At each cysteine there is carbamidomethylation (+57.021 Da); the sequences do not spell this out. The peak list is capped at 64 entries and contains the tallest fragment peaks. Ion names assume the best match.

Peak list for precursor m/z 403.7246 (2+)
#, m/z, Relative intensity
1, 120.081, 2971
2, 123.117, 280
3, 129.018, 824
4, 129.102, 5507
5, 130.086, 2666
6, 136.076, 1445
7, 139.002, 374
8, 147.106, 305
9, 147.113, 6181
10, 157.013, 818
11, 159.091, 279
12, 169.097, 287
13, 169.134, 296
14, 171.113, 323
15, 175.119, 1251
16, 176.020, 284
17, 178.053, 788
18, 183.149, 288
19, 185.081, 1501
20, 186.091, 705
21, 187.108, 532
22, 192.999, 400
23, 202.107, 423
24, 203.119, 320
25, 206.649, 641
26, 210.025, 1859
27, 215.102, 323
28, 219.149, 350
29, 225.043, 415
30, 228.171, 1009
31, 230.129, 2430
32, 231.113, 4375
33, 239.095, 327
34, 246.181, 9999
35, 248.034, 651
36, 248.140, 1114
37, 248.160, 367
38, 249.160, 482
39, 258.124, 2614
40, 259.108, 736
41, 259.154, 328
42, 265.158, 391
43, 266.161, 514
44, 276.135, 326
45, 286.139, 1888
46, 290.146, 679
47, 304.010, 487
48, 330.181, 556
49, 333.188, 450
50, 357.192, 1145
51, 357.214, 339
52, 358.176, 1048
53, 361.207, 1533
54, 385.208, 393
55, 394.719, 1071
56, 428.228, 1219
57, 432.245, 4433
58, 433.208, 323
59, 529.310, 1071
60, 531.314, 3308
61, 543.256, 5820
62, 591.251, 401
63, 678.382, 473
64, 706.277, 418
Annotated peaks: 147.113: y1+, 246.181: y2+, 361.207: y3+, 432.245: y4+, 531.314: y5+, 266.161: y5++, 678.382: y6+, 276.135: b2+, 129.102: y1-H2O+, 130.086: y1-NH3+, 228.171: y2-H2O+, 258.124: b2-H2O+, 259.108: b2-NH3+, 357.192: b3-H2O+, 358.176: b3-NH3+, 428.228: b4-H2O+, 543.256: b5-H2O+, 248.140: a2+, 394.719: precursor-H2O++, 171.113: internal VA, 187.108: internal DV-CO, 215.102: internal DV, 286.139: internal VAD, 385.208: internal VADV, 433.208: internal FVAD, 120.081: imm. F
Peptide: QFVADVK (firm)
Modified residues: none
Molecular formula: C37H59N9O11
Calculated mass: 805.4334 Da
Matched intensity: 67%
Backbone bonds with an ion: 6 of 6
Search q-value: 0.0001
From protein: Protein SGT1 homolog (SUGT1, Q9Y2Z0)
Protein positions: 268-274
Protein's organism: Homo sapiens

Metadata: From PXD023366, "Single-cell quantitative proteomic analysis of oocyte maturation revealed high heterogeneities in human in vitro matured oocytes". Sample: Homo sapiens. Sample conditions: material: oocyte (single cell); time: germinal vesicle stage; treatment: none (immature). Cleaved with trypsin. Recorded with HCD fragmentation (instrument: Q Exactive HF).